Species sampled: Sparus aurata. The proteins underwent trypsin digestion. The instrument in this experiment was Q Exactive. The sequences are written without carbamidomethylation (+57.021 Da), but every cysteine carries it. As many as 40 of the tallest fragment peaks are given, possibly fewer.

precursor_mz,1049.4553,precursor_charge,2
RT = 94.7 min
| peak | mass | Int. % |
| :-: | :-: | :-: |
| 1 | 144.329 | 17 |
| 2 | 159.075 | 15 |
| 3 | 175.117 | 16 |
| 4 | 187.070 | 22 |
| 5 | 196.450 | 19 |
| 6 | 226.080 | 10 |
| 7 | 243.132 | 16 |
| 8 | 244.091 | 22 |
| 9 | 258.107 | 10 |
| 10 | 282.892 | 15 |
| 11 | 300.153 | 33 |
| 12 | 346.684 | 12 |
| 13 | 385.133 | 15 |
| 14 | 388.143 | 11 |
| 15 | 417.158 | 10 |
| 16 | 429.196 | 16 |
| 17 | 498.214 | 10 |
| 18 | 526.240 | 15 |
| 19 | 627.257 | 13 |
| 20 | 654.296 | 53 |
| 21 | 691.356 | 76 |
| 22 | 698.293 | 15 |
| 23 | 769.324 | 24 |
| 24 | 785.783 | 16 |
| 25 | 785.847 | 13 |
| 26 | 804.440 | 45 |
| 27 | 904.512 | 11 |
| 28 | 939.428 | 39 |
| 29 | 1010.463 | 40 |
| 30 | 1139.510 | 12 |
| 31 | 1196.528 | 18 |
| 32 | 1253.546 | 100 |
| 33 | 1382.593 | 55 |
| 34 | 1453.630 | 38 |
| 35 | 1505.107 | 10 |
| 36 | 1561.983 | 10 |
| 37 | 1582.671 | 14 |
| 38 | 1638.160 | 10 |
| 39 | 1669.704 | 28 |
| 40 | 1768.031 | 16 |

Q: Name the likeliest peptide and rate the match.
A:
1. DALESEAEGGEAGLDQGMYR	0.99

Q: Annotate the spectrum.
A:
159.075,a2
175.117,y1
187.070,b2
243.132,internal-LE
244.091,internal-DQ
258.107,internal-AEG
300.153,b3
417.158,internal-ESEA
429.196,b4
498.214,b5-H2O
526.240,y4
627.257,b6-H2O
654.296,y5
698.293,b7-H2O
769.324,y6
939.428,y8
1010.463,y9
1139.510,y10
1196.528,y11
1253.546,y12
1382.593,y13
1453.630,y14
1582.671,y15
1669.704,y16